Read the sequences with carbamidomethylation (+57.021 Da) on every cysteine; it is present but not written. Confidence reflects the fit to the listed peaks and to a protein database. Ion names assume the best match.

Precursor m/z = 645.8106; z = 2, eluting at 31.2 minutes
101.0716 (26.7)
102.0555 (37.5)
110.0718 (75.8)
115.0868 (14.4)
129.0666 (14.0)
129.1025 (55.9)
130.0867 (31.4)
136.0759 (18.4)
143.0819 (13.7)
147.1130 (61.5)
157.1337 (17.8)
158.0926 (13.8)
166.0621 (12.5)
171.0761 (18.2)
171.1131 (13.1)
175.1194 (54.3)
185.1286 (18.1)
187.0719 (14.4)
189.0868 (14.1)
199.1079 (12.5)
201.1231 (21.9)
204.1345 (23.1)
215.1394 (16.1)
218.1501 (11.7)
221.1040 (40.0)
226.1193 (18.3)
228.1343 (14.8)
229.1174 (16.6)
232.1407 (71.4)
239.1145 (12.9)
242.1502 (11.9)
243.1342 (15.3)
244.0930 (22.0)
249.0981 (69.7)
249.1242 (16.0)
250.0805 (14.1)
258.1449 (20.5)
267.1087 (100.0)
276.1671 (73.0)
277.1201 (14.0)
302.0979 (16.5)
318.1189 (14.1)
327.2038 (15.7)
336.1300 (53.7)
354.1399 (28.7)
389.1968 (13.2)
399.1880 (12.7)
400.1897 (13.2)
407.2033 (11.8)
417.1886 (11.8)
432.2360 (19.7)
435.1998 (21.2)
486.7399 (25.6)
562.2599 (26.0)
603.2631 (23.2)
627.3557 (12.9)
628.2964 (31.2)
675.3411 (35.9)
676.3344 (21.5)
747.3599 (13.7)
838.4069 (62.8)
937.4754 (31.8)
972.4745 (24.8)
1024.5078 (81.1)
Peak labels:
a1 102.0555
Imm-H 110.0718
Imm-Y 136.0759
y1-NH3 158.0926
y1 175.1194
internal-LT 215.1394
y2 232.1407
a2 239.1145
b2-H2O 249.0981
b2 267.1087
b3-H2O 336.1300
b3 354.1399
b4-H2O 435.1998
y5 562.2599
y6 675.3411
y7 838.4069
y8 937.4754
y9 1024.5078
Candidates, best first:
  EHSVYLTNDGR | high
PTMs: none; Error: +5.1 ppm; Protein's organism: Caenorhabditis elegans; Observed mass: 1289.607 Da

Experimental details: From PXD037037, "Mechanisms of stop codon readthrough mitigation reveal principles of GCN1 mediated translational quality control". Species in the dataset: Caenorhabditis elegans and Homo sapiens. Digestion was done with trypsin. These are HCD spectra acquired on Q Exactive HF.